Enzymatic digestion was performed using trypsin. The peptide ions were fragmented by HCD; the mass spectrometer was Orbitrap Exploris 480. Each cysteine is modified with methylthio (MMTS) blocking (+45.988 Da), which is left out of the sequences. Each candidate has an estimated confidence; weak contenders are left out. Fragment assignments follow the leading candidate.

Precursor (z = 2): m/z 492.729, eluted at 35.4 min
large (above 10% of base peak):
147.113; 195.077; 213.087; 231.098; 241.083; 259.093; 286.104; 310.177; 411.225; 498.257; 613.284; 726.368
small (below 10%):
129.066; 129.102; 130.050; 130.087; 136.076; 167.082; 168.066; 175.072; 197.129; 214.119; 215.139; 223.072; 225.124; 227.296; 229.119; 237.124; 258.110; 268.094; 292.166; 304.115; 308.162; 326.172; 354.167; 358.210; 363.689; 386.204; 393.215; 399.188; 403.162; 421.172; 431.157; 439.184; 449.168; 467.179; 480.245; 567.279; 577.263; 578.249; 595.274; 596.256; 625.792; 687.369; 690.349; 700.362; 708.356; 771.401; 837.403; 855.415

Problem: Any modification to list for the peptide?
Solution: None.

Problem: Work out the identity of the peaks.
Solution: 147.113 = y1, 310.177 = y2, 613.284 = y5, 726.368 = y6, 363.689 = y6²⁺, 855.415 = y7, 259.093 = b2, 129.102 = y1-H2O, 130.087 = y1-NH3, 292.166 = y2-H2O, 595.274 = y5-H2O, 596.256 = y5-NH3, 708.356 = y6-H2O, 837.403 = y7-H2O, 241.083 = b2-H2O, 354.167 = b3-H2O, 231.098 = a2, 175.072 = int. SS, 286.104 = int. ESS-H2O, 304.115 = int. ESS, 467.179 = int. ESSY, 136.076 = immonium Y

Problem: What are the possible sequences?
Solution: EEIESSYK
Estimated confidence: 99%

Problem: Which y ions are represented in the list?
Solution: y1, y2, y5, y6 and y7.

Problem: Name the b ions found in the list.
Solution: b2.

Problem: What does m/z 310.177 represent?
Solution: The peak at m/z 310.177 comes from y2, that is, the last 2 residues (YK), charge 1+.

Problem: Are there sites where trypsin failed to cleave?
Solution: No missed sites.